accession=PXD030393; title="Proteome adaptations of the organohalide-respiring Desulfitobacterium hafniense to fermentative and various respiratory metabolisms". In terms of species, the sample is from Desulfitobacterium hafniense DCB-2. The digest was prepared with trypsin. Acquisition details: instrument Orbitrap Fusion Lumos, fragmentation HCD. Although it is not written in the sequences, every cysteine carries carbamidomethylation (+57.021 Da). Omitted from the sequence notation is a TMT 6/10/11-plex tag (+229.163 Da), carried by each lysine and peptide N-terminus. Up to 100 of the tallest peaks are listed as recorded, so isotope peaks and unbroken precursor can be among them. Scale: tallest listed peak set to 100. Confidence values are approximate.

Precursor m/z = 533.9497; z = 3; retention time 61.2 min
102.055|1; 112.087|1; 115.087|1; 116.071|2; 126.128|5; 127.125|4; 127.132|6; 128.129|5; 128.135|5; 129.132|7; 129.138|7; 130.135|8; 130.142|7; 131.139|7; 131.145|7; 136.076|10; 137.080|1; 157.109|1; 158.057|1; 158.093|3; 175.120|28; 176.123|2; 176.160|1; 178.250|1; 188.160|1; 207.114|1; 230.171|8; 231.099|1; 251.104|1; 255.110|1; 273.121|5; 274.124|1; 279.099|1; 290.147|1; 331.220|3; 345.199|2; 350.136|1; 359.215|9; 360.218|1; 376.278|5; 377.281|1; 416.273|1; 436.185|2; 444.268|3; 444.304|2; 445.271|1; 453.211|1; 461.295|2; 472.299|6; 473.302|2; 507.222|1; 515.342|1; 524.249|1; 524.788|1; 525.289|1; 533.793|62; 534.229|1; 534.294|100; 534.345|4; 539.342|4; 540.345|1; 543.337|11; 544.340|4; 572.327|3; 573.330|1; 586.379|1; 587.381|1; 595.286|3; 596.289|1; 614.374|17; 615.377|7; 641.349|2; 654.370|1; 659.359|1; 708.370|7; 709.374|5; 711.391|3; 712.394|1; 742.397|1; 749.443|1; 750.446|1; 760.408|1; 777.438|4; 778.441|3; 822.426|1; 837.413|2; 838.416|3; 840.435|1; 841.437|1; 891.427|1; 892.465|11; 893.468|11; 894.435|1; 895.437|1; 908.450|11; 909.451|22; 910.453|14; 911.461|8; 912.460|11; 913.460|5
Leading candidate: DVQSTEGDYK [90%]
Mods: only the fixed ones
Elemental formula: C63[13C]8H112N14[15N]2O25
Precursor mass error: +4.9 ppm
Protein: Major membrane immunogen, membrane-anchored lipoprotein (Dhaf_1503, B8FP30)
Residues: 343-352
Observed mass: 1598.827 Da
Interpreted peaks: immonium E (102.055); tag reporter (126.128); tag reporter (127.125); tag reporter (127.132); tag reporter (128.129); tag reporter (128.135); tag reporter (129.132); tag reporter (129.138); tag reporter (130.135); tag reporter (130.142); tag reporter (131.139); tag reporter (131.145); immonium Y (136.076); immonium Y isotope (137.080); tag ion (230.171); b1 (345.199); y1 (376.278); y1 isotope (377.281); a2 (416.273); b2 (444.268); b2 isotope (445.271); y2 (539.342); y2 isotope (540.345); b3 (572.327); b3 isotope (573.330); b4-H2O (641.349); y3 (654.370); b4 (659.359); y4 (711.391); y4 isotope (712.394); b5-H2O (742.397); b5 (760.408); y5-H2O (822.426); y5 (840.435); y5 isotope (841.437)
Probable co-eluting peptide: ELAAYDR (2+, m/z 533.79): y1 (175.120); y2 (290.147); y3 (453.211); b2 (472.299); y4 (524.249); b3 (543.337); y5 (595.286); b4 (614.374); y6 (708.370); b5 (777.438); b6 (892.465)